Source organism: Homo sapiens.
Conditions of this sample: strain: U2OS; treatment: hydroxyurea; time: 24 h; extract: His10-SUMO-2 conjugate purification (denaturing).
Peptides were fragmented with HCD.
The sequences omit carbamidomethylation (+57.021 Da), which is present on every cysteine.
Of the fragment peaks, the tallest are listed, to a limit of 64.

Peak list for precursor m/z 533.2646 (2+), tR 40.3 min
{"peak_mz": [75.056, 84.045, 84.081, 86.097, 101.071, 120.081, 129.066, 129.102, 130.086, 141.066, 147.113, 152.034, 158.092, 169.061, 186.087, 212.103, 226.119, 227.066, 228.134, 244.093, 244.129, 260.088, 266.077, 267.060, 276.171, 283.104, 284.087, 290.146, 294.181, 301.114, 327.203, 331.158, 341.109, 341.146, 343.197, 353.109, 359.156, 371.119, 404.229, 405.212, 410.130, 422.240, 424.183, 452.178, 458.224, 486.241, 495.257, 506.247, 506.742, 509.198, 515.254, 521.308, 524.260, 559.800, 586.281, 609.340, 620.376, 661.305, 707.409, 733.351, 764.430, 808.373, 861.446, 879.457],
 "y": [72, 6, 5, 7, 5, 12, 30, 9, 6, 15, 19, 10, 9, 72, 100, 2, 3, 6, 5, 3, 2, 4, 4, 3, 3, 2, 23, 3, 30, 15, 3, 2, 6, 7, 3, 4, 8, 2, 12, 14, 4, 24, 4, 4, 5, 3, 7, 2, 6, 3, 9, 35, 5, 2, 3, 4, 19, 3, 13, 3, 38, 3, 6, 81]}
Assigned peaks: 186.087 = b2, 879.457 = y8, 169.061 = b2-NH3, 764.430 = y7, 521.308 = y4, 294.181 = y2, 422.240 = y3, 284.087 = b3-NH3, 147.113 = y1, 620.376 = y5, 301.114 = b3, 405.212 = y3-NH3, 707.409 = y6, 404.229 = y3-H2O, 120.081 = immonium F, 129.102 = y1-H2O, 158.092 = a2, 359.156 = DGSV internal, 495.257 = y9-H2O^2, 861.446 = y8-H2O, 130.086 = y1-NH3, 84.045 = immonium Q-NH3, 341.109 = b4-NH3, 228.134 = VQ internal, 524.260 = parent-NH3^2, 84.081 = immonium K-NH3, 101.071 = immonium Q, 260.088 = DGS internal, 327.203 = VVQ internal, 226.119 = GSV-H2O internal, 343.197 = GSVV internal, 244.093 = QD internal, 276.171 = y2-H2O, 283.104 = b3-H2O, 244.129 = GSV internal
Assignment: GQDGSVVQFK picked at isotope +1 - 90%
Mods: none
Theoretical neutral mass: 1063.5298 Da
Bond coverage: 8 of 9
Precursor neutral mass: 1064.515 Da (M+1 peak)